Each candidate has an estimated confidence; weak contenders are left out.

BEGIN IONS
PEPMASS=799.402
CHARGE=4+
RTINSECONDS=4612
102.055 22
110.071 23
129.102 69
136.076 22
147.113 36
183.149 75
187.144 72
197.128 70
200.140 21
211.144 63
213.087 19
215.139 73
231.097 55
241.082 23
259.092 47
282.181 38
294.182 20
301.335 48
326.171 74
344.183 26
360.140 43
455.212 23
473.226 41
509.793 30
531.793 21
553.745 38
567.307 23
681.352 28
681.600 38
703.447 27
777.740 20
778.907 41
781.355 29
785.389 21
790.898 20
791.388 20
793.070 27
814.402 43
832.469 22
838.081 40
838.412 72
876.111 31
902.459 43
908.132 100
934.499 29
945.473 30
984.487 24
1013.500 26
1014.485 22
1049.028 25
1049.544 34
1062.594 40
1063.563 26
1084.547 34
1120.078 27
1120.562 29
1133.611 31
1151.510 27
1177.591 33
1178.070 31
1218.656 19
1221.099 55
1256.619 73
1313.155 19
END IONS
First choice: LTEEPLASDAANDNHVVAEGVTEESLSRLK, probability 99%
PTMs: none
Elemental formula: C134H220N38O52
Calculated mass: 3193.5739 Da
Intensity explained: 68%
Cleavages seen: 15 of 29
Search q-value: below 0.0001
Taxon: Mus musculus
Neutral mass: 3193.579 Da
Labelled peaks: 102.055: E immonium, 110.071: H immonium, 129.102: y1-H2O, 147.113: y1, 183.149: int PL-CO, 187.144: a2, 197.128: b2-H2O, 200.140: y3-NH3(2+), 211.144: int PL, 213.087: int TE-H2O, 215.139: b2, 231.097: int TE, 241.082: int EE-H2O, 259.092: int EE, 282.181: int PLA, 326.171: b3-H2O, 344.183: b3, 360.140: int TEE, 455.212: b4-H2O, 473.226: b4, 531.793: y9(2+), 703.447: y6, 781.355: b15-NH3(2+), 785.389: y22(3+), 814.402: y23(3+), 838.081: y24(3+), 838.412: y24(3+)+i, 908.132: y26(3+), 934.499: y17(2+), 1049.028: y19(2+), 1062.594: y9, 1084.547: y20(2+), 1120.078: y21(2+), 1177.591: y22(2+), 1218.656: y11, 1221.099: y23(2+), 1256.619: y24(2+), 1313.155: y25(2+)

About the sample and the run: The sample derives from Mus musculus. The enzyme used for digestion was trypsin. Run on Q Exactive HF, fragmented with HCD.